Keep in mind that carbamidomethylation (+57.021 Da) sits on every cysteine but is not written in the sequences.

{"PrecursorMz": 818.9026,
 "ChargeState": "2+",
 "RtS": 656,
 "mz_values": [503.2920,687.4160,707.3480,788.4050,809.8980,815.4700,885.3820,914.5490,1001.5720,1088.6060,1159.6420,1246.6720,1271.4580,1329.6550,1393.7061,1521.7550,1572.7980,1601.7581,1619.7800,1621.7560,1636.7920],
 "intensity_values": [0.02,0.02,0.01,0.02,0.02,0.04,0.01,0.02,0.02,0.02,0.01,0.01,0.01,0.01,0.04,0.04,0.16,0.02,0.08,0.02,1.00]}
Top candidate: DQM[Oxidation]SASSVQALAERK, high
PTMs: oxidation on M3 | Calculated mass: 1635.7886 Da | Precursor error: +1.2 ppm | Intensity explained: 78% | Bond coverage: 10 of 14 | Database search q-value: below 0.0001 | Observed mass: 1635.791 Da | Order taken from the database: A10-L11, A12-K15
Ions assigned: 1636.7920 -> p; 1393.7061 -> y13; 815.4700 -> y7; 1521.7550 -> y14; 1088.6060 -> y10; 1001.5720 -> y9; 809.8980 -> p-H2O++; 914.5490 -> y8; 687.4160 -> y6; 503.2920 -> y4; 1246.6720 -> y12; 1159.6420 -> y11

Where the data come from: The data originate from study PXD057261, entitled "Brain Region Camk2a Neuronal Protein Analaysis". Material from Mus musculus was analysed. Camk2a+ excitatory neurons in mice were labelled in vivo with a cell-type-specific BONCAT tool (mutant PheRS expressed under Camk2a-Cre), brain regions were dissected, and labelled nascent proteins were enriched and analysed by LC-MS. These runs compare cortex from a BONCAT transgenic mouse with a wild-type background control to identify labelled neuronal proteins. Recorded for this sample: extract: BONCAT-labelled protein enrichment (DBCO beads). The protease used was trypsin. Acquisition was done on timsTOF Pro.